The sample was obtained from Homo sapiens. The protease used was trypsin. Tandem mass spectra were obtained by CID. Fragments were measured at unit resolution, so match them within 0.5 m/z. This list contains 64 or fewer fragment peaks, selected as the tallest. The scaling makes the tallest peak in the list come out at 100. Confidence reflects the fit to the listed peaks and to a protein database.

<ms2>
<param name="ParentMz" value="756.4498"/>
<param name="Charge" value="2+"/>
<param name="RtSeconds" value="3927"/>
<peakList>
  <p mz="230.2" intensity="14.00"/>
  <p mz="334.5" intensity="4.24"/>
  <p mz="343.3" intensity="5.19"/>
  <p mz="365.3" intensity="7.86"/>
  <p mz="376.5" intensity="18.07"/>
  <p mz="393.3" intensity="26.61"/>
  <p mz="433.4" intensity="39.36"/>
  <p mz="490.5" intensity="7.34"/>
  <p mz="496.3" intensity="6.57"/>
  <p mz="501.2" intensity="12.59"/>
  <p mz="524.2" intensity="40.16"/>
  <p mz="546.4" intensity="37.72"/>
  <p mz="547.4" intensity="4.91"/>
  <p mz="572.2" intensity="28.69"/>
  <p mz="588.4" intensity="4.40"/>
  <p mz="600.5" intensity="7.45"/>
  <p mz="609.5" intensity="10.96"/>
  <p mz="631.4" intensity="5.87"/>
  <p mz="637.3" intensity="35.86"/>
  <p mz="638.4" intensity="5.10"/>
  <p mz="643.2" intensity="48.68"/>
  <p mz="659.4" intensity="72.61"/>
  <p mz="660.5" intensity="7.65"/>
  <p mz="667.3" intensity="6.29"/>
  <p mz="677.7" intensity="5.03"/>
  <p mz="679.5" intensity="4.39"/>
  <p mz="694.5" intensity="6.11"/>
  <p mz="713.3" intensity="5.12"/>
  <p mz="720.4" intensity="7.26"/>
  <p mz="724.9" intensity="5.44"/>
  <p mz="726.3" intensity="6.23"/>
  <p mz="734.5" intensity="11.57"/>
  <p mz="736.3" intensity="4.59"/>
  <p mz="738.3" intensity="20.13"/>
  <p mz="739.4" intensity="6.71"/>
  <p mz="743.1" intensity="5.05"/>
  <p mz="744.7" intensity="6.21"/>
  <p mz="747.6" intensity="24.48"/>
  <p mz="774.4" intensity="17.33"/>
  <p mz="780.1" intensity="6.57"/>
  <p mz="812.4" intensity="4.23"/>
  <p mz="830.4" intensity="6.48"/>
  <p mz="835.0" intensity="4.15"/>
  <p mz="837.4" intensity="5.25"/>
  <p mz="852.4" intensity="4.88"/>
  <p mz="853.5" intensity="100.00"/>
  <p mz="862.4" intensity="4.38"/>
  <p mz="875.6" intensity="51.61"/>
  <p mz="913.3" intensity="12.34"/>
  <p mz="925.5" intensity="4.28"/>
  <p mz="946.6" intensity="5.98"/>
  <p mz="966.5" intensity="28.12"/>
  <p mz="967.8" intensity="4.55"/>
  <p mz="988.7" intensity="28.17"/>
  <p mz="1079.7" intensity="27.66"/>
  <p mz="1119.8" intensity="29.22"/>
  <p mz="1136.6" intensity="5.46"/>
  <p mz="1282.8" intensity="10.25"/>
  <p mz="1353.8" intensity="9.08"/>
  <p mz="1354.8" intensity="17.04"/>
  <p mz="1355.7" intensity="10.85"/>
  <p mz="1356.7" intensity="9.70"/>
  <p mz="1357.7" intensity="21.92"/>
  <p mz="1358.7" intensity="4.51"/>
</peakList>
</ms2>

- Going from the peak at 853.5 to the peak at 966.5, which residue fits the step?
  gap=113.0; residue=leucine or isoleucine (L/I); residue mass=113.1

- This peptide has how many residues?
  Length: 9 residues.

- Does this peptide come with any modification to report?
  Yes. Modification entry: a TMT 6/10/11-plex tag on the N-terminus and a TMT 6/10/11-plex tag on K9.

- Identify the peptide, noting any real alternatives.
    [TMT6plex]-YMITDIIGK[TMT6plex] - 0.99

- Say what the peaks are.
  853.5  b5
659.4  y4
875.6  y6
524.2  b2
433.4  y2
546.4  y3
637.3  b3
1119.8  y8
988.7  y7
966.5  b6
1079.7  b7
393.3  b1
747.6  precursor-H2O²⁺
738.3  b4
376.5  y1
774.4  y5
609.5  a3
365.3  a1
660.5  y4 iso1
720.4  b4-H2O
739.4  b4 iso1
496.3  a2
1136.6  b8
638.4  b3 iso1
547.4  y3 iso1